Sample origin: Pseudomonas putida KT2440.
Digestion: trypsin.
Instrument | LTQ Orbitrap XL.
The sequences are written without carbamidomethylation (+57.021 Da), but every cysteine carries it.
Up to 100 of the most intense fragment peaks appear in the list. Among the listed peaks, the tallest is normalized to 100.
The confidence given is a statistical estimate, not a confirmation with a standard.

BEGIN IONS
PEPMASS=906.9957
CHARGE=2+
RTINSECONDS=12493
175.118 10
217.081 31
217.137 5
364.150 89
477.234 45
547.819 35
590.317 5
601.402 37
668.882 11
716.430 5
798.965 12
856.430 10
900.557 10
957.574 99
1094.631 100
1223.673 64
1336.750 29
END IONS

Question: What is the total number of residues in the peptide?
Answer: 16 residues in total.

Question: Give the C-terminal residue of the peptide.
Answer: Residue: arginine (R).

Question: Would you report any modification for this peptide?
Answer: The answer is no.

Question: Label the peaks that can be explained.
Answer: 175.118 y1 | 601.402 y5 | 716.430 y6 | 900.557 y8 | 957.574 y9 | 1094.631 y10 | 547.819 y10^2 | 1223.673 y11 | 1336.750 y12 | 668.882 y12^2 | 798.965 y14^2 | 217.081 b2 | 364.150 b3 | 477.234 b4 | 590.317 b5

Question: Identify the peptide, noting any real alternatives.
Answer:
1) SEFLLEHGAIDLIISR (0.99)

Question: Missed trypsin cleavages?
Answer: No site was missed.

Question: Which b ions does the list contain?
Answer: b2, b3, b4 and b5.

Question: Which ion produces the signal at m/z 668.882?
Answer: mz=668.882; ion=y12^2; description=the last 12 residues (LEHGAIDLIISR), charge 2+

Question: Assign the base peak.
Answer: The m/z 1094.631 peak is y10, meaning the last 10 residues (HGAIDLIISR), charge 1+.